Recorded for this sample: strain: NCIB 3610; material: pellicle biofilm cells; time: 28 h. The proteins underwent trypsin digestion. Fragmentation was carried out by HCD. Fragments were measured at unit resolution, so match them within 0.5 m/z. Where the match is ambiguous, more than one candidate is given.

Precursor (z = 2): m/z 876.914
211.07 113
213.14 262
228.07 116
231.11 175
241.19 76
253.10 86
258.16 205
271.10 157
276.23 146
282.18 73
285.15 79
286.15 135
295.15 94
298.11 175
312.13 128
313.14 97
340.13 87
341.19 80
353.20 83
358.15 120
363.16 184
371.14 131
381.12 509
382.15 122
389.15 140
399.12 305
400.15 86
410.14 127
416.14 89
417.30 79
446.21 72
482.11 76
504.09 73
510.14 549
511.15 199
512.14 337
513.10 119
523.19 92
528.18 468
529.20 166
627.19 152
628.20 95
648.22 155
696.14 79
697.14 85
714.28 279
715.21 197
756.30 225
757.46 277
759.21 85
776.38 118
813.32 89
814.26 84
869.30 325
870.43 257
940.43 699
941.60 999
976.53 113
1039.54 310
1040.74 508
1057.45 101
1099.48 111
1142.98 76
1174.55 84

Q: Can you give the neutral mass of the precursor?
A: In daltons, 1751.813, from (m/z − 1.00728) × 2.

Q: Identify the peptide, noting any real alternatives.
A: (pyro)-QGETEWVALEDSLHR (near certain)

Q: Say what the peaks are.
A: 295.15 [y2-NH3+], 298.11 [b3+], 312.13 [y2+], 371.14 [a4+], 381.12 [b4-H2O+], 399.12 [b4+], 400.15 [b4+ isotope], 510.14 [b5-H2O+], 512.14 [y4+], 513.10 [y4+ isotope], 528.18 [b5+], 529.20 [b5+ isotope], 627.19 [y5+], 696.14 [b6-H2O+], 697.14 [b6-NH3+], 714.28 [b6+], 756.30 [y6+], 813.32 [b7+], 869.30 [y7+], 940.43 [y8+], 1039.54 [y9+]